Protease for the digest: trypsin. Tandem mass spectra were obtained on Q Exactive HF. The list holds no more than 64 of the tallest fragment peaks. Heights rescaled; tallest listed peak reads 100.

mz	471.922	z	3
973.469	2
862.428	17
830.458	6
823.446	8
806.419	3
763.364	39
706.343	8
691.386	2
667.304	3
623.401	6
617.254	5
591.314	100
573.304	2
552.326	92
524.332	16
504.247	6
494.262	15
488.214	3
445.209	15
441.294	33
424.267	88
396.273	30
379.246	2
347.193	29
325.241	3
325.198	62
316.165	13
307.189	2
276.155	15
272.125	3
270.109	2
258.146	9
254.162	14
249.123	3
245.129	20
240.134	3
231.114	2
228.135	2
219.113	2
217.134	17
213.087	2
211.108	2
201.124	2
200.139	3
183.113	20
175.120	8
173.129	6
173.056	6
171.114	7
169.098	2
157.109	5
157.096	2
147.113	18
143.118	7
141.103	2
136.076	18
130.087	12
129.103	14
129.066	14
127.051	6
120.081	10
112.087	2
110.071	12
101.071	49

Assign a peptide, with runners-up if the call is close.
RPAVQVGDPFAEK
How sure: very strong

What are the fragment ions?
Imm-Q: 101.07
Imm-R-NH3: 112.09
Imm-F: 120.08
y1-H2O: 129.10
y1-NH3: 130.09
PA-CO internal: 141.10
AV-CO internal: 143.12
y1: 147.11
VG internal: 157.10
PA internal: 169.10
AV internal: 171.11
GD internal: 173.06
VQ-CO internal: 200.14
DP internal: 213.09
PF-CO internal: 217.13
FA internal: 219.11
VQ internal: 228.14
PF internal: 245.13
b2: 254.16
y2-H2O: 258.15
GDP internal: 270.11
VGD internal: 272.13
y2: 276.16
b3-H2O: 307.19
PFA internal: 316.17
b3: 325.20
y3: 347.19
a4: 396.27
b4: 424.27
PFAE internal: 445.21
y4: 494.26
a5: 524.33
b5: 552.33
y5-H2O: 573.30
y5: 591.31
b7-NH3: 691.39
y6: 706.34
y7: 763.36
b8-NH3: 806.42
b8: 823.45
y8: 862.43
y9-NH3: 973.47

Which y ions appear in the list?
y1, y2, y3, y4, y5, y6, y7 and y8.

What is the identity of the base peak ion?
The annotation at m/z 591.314 is y5, which stands for the last 5 residues (PFAEK), charge 1+.